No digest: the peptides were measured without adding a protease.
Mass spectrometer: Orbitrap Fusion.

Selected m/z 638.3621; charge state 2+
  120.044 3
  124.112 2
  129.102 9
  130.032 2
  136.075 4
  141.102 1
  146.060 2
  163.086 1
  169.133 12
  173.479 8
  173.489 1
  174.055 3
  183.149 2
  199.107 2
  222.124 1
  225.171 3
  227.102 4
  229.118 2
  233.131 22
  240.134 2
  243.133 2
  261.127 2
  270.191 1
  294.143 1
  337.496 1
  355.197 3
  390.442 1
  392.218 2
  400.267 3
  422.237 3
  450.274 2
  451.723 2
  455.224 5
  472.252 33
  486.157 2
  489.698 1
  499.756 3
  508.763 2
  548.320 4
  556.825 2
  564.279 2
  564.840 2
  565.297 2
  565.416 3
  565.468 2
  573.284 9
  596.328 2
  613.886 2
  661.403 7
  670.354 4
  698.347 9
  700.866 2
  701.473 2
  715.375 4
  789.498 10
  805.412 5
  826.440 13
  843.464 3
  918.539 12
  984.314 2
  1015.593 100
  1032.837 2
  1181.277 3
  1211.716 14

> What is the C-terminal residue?
Tyrosine (Y)

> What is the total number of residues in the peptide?
10 amino acid residues.

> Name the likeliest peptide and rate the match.
M(+15.99)LPEKLRPLY
Probability correct: 0.99

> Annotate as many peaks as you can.
imm(Y): 136.08
int(PE-CO): 199.11
int(PE): 227.10
a2: 233.13
b2: 261.13
int(LR): 270.19
int(PEK): 355.20
y3: 392.22
y4: 548.32
y9 2+: 564.84
y5: 661.40
y6: 789.50
y7: 918.54
y8: 1015.59

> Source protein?
Mitochondrial pyruvate carrier 2 (MPC2, O95563), residues 23 to 32.